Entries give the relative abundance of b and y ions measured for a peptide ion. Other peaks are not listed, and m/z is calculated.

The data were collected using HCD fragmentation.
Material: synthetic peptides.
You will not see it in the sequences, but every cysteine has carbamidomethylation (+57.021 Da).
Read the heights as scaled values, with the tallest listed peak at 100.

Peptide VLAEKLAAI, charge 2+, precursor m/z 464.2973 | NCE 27
828.519;19.2 y8
796.493;6.1 b8
725.456;6.0 b7
715.435;100.0 y7
654.419;1.9 b6
644.398;15.3 y6
515.355;9.6 y5
414.763;4.5 y8++
387.260;1.9 y4
358.221;1.4 y7++
284.197;3.2 b3
274.176;0.7 y3
213.160;40.4 b2
203.139;8.4 y2
132.102;9.3 y1

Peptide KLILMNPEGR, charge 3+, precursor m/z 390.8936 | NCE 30
713.438;3.3 b6
703.319;1.8 y6
599.395;29.3 b5
572.279;13.4 y5
468.354;61.8 b4
458.236;100.0 y4
361.183;31.4 y3
355.270;21.2 b3
286.643;1.7 y5++
242.186;5.6 b2
232.140;32.4 y2
229.622;67.6 y4++
175.119;38.6 y1

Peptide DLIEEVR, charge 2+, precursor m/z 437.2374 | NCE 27
758.441;0.3 y6
645.357;100.0 y5
600.288;0.3 b5
532.273;90.8 y4
471.245;0.7 b4
403.230;18.3 y3
379.724;0.5 y6++
342.202;4.0 b3
323.182;14.4 y5++
274.187;16.3 y2
229.118;42.0 b2
175.119;5.0 y1